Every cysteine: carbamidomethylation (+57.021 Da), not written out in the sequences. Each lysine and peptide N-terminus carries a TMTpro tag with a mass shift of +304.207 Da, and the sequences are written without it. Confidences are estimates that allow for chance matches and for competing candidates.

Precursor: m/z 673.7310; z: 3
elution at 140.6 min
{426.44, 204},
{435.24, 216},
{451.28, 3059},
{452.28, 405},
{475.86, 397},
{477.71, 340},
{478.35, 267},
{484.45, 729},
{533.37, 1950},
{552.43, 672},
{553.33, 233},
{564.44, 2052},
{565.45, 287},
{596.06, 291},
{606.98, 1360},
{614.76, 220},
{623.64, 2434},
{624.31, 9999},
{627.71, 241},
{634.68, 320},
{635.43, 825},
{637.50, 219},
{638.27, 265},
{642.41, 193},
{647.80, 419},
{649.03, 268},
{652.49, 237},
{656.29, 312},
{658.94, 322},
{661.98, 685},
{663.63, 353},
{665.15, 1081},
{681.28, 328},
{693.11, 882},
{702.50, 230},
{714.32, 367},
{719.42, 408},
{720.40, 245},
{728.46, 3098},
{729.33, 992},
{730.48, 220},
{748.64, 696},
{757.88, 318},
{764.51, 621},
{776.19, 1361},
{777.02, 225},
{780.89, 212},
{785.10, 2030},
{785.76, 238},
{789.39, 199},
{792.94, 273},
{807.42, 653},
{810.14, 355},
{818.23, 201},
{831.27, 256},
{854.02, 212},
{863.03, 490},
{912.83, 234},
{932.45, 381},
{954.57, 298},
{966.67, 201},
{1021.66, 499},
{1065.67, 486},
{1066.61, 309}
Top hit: VTGASFVVFN[Deamidated]GALK
Match confidence: 90%
Not ruled out: none close
Modified residues: deamidation on N10 | Molecular formula: C82[13C]14H153N17[15N]4O25 | Calculated mass: 2018.1698 Da | Error: +0.7 ppm | Share of listed intensity explained: 40% | Protein's organism: Homo sapiens | Stretches of unproven order: V1-T2, G3-V8, N10-G11
Ion assignments: 451.28 y1+; 452.28 y1+ isotope; 533.37 b8++; 564.44 y2+; 565.45 y2+ isotope; 606.98 b9++; 635.43 y3+; 693.11 b11++; 728.46 b12++; 757.88 y12++; 776.19 b13-H2O++; 785.10 b13++; 789.39 y5-H2O+; 807.42 y5+; 954.57 y6+; 1065.67 b8+; 1066.61 b8+ isotope

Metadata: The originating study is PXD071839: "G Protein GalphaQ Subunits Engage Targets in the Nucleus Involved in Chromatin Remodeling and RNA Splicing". Species: Homo sapiens. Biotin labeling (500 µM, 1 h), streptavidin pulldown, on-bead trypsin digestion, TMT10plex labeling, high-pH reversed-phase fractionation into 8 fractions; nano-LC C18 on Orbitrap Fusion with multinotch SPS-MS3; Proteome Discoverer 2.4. The sample: strain: HEK293A; material: cells; extract: streptavidin pulldown of biotinylated proteins; multiplexed conditions: Galphaq(Q209L)-TurboID, Galphaq(wild type)-TurboID, TurboID-CaaX control. Proteins were proteolysed with trypsin. Spectra were recorded on Orbitrap Fusion using CID fragmentation. Fragment m/z values are accurate only to about 0.5.